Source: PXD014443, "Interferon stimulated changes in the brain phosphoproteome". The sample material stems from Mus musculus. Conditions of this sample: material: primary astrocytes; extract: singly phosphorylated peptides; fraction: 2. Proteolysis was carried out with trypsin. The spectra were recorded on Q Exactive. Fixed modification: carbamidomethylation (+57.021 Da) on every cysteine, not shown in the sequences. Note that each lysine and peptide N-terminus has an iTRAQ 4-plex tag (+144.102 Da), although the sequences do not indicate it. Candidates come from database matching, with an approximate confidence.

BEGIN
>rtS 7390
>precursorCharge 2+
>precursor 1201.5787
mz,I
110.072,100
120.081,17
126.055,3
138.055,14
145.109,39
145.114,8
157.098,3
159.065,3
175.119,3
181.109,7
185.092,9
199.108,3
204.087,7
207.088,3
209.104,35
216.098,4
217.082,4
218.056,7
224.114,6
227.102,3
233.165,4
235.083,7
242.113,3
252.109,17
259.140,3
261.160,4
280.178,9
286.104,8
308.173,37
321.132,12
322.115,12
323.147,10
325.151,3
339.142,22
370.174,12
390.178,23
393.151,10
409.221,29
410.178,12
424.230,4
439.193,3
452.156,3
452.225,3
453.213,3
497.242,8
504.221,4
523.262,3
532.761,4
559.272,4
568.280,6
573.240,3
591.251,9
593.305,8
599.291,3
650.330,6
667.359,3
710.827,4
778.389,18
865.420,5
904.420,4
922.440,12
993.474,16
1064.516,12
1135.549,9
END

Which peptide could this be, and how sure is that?
YTPSGQSGAAASESLFISNHAY, probability 0.99

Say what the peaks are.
{"immonium H": 110.072, "immonium F": 120.081, "tag ion": 145.109, "internal PS-CO": 157.098, "internal HA-CO": 181.109, "internal PS": 185.092, "internal TP": 199.108, "internal HA": 209.104, "internal QS": 216.098, "internal SE": 217.082, "internal NH-CO": 224.114, "internal LF-CO": 233.165, "internal PSG": 242.113, "internal NH": 252.109, "internal LF": 261.160, "a1": 280.178, "b1": 308.173, "internal SNH-H2O": 321.132, "internal NHA": 323.147, "internal SNH": 339.142, "internal PSGQ": 370.174, "y3": 390.178, "b2": 409.221, "internal SNHA": 410.178, "internal ISNH": 452.225, "y4": 504.221, "y5-H2O": 573.240, "y5": 591.251, "b4": 593.305, "b5": 650.330, "b6": 778.389, "b7": 865.420, "b8-H2O": 904.420, "b8": 922.440, "b9": 993.474, "b10": 1064.516, "b11": 1135.549}

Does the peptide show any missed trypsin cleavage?
No missed cleavages.

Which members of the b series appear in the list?
b1, b2, b4, b5, b6, b7, b8, b9, b10 and b11.

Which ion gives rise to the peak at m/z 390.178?
m/z 390.178 = y3; the last 3 residues (HAY), charge 1+.

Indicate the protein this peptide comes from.
Fructose-bisphosphate aldolase A (Aldoa, P05064), residues 343 to 364.